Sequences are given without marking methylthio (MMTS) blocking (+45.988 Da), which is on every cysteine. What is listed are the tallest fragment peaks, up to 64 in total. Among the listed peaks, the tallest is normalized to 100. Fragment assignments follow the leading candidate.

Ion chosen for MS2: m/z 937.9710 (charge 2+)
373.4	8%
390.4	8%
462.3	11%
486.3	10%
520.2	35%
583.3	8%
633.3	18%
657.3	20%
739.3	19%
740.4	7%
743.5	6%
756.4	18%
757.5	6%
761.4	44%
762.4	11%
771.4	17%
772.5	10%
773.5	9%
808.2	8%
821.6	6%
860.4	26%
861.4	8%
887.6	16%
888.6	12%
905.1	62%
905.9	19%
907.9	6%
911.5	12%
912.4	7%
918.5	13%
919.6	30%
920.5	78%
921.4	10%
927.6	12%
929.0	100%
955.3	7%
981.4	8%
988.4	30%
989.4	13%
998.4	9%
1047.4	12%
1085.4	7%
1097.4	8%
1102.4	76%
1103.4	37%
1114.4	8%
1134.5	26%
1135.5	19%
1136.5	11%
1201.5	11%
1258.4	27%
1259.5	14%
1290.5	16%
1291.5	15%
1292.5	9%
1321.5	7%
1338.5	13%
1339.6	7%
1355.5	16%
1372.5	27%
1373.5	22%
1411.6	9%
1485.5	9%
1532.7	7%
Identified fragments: y4 520.2, y5 +I 633.3, y6 +Q 761.4, y7 +V 860.4, y9 +GA 988.4, y10 +N 1102.4, y11 +V 1201.5, y12 +G 1258.4, y13 +N 1372.5, y14 +I 1485.5, b8 887.6, b11 +GAV 1114.4, y10-NH3 1085.4, b6-NH3 657.3, b7-NH3 756.4, b10-NH3 998.4, b11-NH3 1097.4, b13-NH3 1338.5, b13 or y13-NH3 1355.5, prec-H2O^2 929.0, b7-NH3 13C 757.5, y6 13C 762.4, y7 13C 861.4, y9 13C 989.4, y10 13C 1103.4, y12 13C 1259.5, b13-NH3 13C 1339.6, y13 13C 1373.5
Rank 1: QNFINGVNGAVQISEER
Reliability: 99%
Formula: C79H127N25O28; Error: -0.4 ppm; Bond coverage: 10 of 16; From protein: Caprin-1 dimerization domain-containing protein (BEMITA_LOCUS8151, A0A9P0AAY3); Protein's organism: Bemisia tabaci; Observed mass: 1873.927 Da; Residues the ladder does not order: Q1-F3, G9-A10, S14-R17

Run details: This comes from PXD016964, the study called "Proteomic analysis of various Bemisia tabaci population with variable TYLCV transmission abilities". Source species: Bemisia tabaci. Conditions of this sample: material: whole adult insects; medium: cotton seedlings. Digestion: trypsin. These spectra were measured on LTQ Orbitrap Velos. Expect fragment mass errors of up to 0.5 m/z.